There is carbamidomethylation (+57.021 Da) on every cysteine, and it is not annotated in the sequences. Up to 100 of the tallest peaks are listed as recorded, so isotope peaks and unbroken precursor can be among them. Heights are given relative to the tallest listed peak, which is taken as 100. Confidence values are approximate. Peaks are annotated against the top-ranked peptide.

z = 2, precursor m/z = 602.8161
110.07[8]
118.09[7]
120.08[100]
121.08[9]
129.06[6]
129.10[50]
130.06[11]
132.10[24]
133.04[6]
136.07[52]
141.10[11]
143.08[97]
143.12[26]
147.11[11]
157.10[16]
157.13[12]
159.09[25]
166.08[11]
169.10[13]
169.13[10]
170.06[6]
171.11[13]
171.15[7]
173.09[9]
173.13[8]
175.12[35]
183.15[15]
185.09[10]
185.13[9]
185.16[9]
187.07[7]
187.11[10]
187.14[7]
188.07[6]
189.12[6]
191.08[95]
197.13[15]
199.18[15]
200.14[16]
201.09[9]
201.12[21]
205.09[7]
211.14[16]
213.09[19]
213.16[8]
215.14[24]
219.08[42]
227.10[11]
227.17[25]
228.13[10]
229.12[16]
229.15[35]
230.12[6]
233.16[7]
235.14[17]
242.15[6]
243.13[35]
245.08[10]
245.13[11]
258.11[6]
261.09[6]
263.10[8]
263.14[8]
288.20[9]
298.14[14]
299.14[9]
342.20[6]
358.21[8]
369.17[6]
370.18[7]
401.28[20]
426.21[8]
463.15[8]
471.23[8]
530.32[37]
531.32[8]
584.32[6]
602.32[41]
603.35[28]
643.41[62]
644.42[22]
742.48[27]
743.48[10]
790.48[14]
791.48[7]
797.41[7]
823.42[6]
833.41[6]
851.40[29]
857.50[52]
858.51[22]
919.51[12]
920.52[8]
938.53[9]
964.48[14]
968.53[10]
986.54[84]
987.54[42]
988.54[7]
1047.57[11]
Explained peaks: 175.12 (y1 +R); 288.20 (y2 +L); 401.28 (y3 +I); 530.32 (y4 +E); 643.41 (y5 +L); 742.48 (y6 +V); 857.50 (y7 +D); 986.54 (y8 +E); 219.08 (b2 +SM); 463.15 (b4 +ED); 968.53 (y8-H2O); 191.08 (a2); 342.20 (internal-VLE); 531.32 (y4+i); 644.42 (y5+i); 987.54 (y8+i); 988.54 (y8+2i)
Best candidate: SMEDVLEILR - very high, 99%
PTMs: none; Molecular formula: C51H89N13O18S; Precursor mass error: +0.6 ppm; Intensity explained: 31%; Measured neutral mass: 1203.618 Da; Residues the ladder does not order: S1-M2

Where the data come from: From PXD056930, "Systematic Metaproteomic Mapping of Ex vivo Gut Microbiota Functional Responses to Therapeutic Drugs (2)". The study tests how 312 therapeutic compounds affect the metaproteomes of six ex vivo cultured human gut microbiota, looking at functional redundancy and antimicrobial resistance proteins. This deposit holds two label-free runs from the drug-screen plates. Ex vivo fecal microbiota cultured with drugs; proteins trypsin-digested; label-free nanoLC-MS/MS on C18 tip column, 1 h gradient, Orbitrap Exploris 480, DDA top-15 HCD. The protein sample was treated with trypsin for digestion. Recorded with HCD fragmentation (instrument: Orbitrap Exploris 480).